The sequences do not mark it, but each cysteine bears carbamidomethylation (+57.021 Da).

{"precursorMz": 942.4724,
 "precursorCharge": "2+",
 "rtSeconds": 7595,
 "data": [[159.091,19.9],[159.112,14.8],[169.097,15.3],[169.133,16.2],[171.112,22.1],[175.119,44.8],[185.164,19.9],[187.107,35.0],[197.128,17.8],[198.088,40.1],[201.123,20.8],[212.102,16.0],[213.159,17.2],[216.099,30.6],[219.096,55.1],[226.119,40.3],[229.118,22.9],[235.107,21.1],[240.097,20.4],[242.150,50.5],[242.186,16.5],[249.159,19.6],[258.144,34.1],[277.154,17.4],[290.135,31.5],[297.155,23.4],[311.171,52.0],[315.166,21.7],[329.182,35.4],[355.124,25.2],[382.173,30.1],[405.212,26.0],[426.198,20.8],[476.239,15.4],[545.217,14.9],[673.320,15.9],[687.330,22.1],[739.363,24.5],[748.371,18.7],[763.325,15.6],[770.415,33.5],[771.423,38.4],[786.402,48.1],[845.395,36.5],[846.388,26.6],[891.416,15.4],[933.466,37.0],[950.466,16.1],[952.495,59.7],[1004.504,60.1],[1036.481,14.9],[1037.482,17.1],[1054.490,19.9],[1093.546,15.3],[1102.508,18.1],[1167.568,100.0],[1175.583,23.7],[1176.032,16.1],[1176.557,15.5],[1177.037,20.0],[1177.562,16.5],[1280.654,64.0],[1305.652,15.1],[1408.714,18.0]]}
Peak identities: {"y2+ +AE": 219.096, "y3+ +A": 290.135, "y5+ +SV": 476.239, "b2+ +LK": 242.186, "b7+": 687.330, "b8+ +V": 786.402, "b9+ +F": 933.466, "b10+ +A": 1004.504, "b11+ +Y": 1167.568, "b12+ +L": 1280.654, "b13+ +Q": 1408.714, "b14++ +S": 748.371, "b14-H2O++": 739.363, "internal VAA": 242.150, "internal SVA": 258.144, "internal QSV-H2O": 297.155, "internal LQS-H2O": 311.171, "internal QSV": 315.166, "internal LQS": 329.182, "internal FAY": 382.173, "internal YLQ": 405.212}
Call: LKSGGEDVFAYLQSVAAE
Match probability: 0.99
PTMs: none | Molecular formula: C84H130N20O29 | Mass error: -0.5 ppm | Bonds covered: 11 of 17 | Protein: Cytochrome c family protein (SPO0130, Q5LWT7) | Position in protein: 120-137 | Organism: Ruegeria pomeroyi | Stretches of unproven order: L1-K2, S3-D7, A17-E18

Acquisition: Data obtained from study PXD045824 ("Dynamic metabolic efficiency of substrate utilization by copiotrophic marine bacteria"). Species listed for the study: Alteromonas macleodii and Ruegeria pomeroyi DSS-3. Experimental condition: strain: DSS-3; material: cells; medium: glucose + acetate. Proteins were cut into peptides with trypsin. Data were collected on Orbitrap Fusion.